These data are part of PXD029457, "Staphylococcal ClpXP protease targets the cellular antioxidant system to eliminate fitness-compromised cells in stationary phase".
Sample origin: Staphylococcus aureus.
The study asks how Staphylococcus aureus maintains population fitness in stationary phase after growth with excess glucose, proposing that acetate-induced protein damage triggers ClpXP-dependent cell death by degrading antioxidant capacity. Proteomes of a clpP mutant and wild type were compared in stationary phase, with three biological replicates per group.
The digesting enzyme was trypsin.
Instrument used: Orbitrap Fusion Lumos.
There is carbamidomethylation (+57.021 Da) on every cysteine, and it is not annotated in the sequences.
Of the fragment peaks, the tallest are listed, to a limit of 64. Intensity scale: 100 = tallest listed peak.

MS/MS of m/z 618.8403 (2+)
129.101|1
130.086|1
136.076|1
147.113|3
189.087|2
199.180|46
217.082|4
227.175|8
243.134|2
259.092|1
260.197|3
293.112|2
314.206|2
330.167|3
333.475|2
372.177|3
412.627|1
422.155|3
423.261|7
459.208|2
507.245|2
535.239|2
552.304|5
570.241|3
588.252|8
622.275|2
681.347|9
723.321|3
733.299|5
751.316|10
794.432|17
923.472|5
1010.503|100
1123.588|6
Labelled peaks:
- 147.113: y1
- 260.197: y2
- 423.261: y3
- 552.304: y4
- 681.347: y5
- 794.432: y6
- 923.472: y7
- 1010.503: y8
- 1123.588: y9
- 227.175: b2
- 314.206: b3
- 129.101: y1-H2O
- 130.086: y1-NH3
- 199.180: a2
- 189.087: int SE-CO
- 217.082: int SE
- 243.134: int EL
- 259.092: int EE
- 293.112: int EY
- 330.167: int ISE
- 372.177: int ELE
- 422.155: int EEY
- 459.208: int SELE
- 535.239: int LEEY
- 136.076: imm Y
Ranked matches: {"LISELEEYIK": "near certain, 99%"}
Molecular formula: C57H93N11O19
Matched intensity: 87%
Source protein: HTH-type transcriptional regulator SarR (sarR, Q7A2M3)
Location: 105-114
Species: Staphylococcus aureus
Residues the ladder does not order: none